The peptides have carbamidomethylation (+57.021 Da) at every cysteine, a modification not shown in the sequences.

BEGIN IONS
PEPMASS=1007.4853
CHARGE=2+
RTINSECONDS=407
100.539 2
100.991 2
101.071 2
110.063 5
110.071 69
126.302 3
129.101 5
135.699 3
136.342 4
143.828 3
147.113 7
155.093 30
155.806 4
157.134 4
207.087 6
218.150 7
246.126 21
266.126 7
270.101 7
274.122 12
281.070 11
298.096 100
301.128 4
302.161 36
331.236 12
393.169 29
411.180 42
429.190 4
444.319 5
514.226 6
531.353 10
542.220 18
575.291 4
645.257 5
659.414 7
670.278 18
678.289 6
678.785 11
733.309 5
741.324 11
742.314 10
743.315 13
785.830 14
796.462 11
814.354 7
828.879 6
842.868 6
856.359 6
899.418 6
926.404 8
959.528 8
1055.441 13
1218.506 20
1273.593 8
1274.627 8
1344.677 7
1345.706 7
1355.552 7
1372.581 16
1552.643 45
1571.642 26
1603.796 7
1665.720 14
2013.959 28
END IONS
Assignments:
147.113: y1
218.150: y2
331.236: y3
444.319: y4
531.353: y5
659.414: y6
796.462: y7
959.528: y8
1344.677: y12
1603.796: y14
298.096: b2
411.180: b3
542.220: b4
670.278: b5
741.324: b6
926.404: b8
1055.441: b9
1218.506: b10
1355.552: b11
678.289: b11++
742.314: b12++
785.830: b13++
129.101: y1-H2O
393.169: b3-H2O
733.309: b12-H2O++
1552.643: b13-H2O
1665.720: b14-H2O
270.101: a2
514.226: a4
2013.959: parent
246.126: internal CI-CO
266.126: internal HQ
274.122: internal CI
301.128: internal YH
429.190: internal YHQ
101.071: Imm-Q
110.071: Imm-H
Top hit: HCIMQANAEYHQSILAK (secure)
Modifications: only the fixed ones
Error: -0.0 ppm
Intensity explained: 72%
Backbone bonds with an ion: 14 of 16
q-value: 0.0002
Observed mass: 2012.956 Da
Residues whose order the peaks leave open: H1-C2, N7-A8

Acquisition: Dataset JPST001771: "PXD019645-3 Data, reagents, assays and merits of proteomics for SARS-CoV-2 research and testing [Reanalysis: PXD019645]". Sample details: material: cells. Digest: trypsin. Recorded on Orbitrap Fusion Lumos.